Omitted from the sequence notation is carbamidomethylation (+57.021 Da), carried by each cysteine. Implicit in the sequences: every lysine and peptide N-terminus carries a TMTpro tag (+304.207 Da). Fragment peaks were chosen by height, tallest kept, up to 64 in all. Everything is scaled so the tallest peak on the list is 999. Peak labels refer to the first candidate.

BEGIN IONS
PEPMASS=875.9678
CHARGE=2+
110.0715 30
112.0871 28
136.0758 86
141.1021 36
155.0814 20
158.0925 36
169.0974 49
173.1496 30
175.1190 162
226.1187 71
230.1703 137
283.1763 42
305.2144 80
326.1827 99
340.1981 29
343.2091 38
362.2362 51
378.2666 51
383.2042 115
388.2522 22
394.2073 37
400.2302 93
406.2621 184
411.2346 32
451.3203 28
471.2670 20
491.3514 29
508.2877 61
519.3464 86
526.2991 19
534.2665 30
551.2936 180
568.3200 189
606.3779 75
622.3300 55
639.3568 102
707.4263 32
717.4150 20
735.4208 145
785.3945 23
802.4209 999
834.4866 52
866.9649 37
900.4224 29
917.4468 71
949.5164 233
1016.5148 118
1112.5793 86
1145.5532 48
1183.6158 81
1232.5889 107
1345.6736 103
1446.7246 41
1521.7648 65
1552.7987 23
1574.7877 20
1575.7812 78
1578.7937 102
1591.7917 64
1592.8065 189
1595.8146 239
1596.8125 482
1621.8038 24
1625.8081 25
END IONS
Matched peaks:
802.4209 → y8
949.5164 → b6
568.3200 → y6
406.2621 → b1
551.2936 → y6-17
175.1190 → y1
735.4208 → b4
1016.5148 → y10
383.2042 → y4-17
1232.5889 → y12
1345.6736 → y13
639.3568 → y7
326.1827 → y3-17
400.2302 → y4
1112.5793 → b7
136.0758 → immonium Y
519.3464 → b2
1183.6158 → b8
305.2144 → intact tag
606.3779 → b3
226.1187 → int. PAG
917.4468 → y9
622.3300 → y7-17
834.4866 → b5
378.2666 → a1
169.0974 → int. AP
1145.5532 → y11
343.2091 → y3
394.2073 → int. PAGPA
866.9649 → precursor-18(2+)
158.0925 → y1-17
141.1021 → int. AP-28
707.4263 → a4
491.3514 → a2
900.4224 → y9-17
112.0871 → immonium R-17
785.3945 → y8-17
717.4150 → b4-18
471.2670 → y5
155.0814 → int. GP
Interpretation: TLSEVDYAPAGPAR, probability 99%
Mods: only the fixed ones
Formula: C71[13C]7H124N18[15N]2O25
Monoisotopic mass: 1749.9222 Da
Mass error: -0.7 ppm
Share of listed intensity explained: 69%
Backbone bonds with an ion: 12 of 13
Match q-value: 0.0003
Protein match: Phosphatidylinositol 3,4,5-trisphosphate 5-phosphatase 2 (INPPL1, O15357)
Position in protein: 1129-1142
Species: Homo sapiens
Observed mass: 1749.921 Da

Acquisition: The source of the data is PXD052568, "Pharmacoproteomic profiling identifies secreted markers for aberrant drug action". The biological material was derived from Homo sapiens. Proteins were subjected to digestion with trypsin.